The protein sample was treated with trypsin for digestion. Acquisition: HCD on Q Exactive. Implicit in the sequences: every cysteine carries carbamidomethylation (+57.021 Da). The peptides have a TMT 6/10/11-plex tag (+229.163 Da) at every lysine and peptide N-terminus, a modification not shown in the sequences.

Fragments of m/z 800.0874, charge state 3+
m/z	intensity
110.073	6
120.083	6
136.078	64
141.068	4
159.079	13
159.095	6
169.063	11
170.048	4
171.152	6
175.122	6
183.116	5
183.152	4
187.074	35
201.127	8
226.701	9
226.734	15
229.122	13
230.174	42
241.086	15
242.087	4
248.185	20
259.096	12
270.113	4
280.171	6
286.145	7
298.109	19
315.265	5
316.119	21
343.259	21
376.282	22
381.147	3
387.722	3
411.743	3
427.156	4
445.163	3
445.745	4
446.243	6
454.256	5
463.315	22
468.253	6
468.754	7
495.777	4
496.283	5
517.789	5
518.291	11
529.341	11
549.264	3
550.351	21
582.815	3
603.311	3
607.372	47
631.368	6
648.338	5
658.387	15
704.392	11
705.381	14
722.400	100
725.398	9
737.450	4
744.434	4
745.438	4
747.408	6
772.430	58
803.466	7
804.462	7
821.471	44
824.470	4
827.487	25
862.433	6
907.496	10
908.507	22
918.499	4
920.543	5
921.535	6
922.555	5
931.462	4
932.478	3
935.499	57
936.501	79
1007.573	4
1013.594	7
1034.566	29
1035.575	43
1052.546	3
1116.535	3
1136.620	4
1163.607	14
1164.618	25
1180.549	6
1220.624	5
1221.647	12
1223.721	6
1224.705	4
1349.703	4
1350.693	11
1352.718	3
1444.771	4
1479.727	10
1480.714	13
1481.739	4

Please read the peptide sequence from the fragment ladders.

Precursor m/z 800.0874, charge 3+, neutral mass 2397.240 Da.

y ions, from the C-terminus, starting at water plus a proton (19.018):
y1 376.282: +357.264 = K(+229.16)
y2 463.315: +87.033 = S
y3 550.351: +87.036 = S
y4 607.372: +57.021 = G
y5 722.400: +115.028 = tentatively D
y6 821.471: +99.071 = V
y7 920.543: +99.072 = V
From the last y ion up to MH+: 1477.70 = a stretch that the mass alone does not identify

The b ladder begins at 1.007 (a proton) and is read from the N-terminus:
b1 343.259: +342.252 = L/I with the terminal +229.16
b2 529.341: +186.082 = W
b3 658.387: +129.046 = E
b4 772.430: +114.043 = N
b5 935.499: +163.069 = Y
b6 1034.566: +99.067 = V
b7 1163.607: +129.041 = E
b8 1220.624: +57.017 = G

b 1220.624 plus y 920.543 differs from the neutral mass plus two protons by 258.09 = tentatively E + E

These steps get as far as LWENYVEG<gap 258.09>VV<gap 115.028>GSSK, leaving the gaps open. L stands for leucine or isoleucine, which have the same mass.

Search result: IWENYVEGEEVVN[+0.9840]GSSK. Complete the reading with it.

- EE: calculated 258.085, observed 258.09
- N[+0.9840]: calculated 115.027, observed 115.028
Whole peptide: calculated 2397.211 Da, measured 2397.240.

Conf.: 99%
Matched peaks:
ion	m/z
imm(Y)	136.078
internal EG-CO	159.079
imm(W)	159.095
internal EG-H2O	169.063
internal EG	187.074
internal VE-CO	201.127
internal VE	229.122
intact tag	230.174
internal EE-H2O	241.086
internal EE-H2O 13C	242.087
internal EE	259.096
internal VEG	286.145
internal EGE-H2O	298.109
a1	315.265
internal EGE	316.119
b1	343.259
y1	376.282
internal EGEE	445.163
y2	463.315
b2	529.341
y3	550.351
y4	607.372
b3	658.387
y5-H2O	704.392
y5	722.400
a4	744.434
b4	772.430
y6-H2O	803.466
y6-H2O 13C	804.462
y6	821.471
y14-NH3 2+	862.433
a5	907.496
y7	920.543
b5	935.499
b6	1034.566
b7	1163.607
b8	1220.624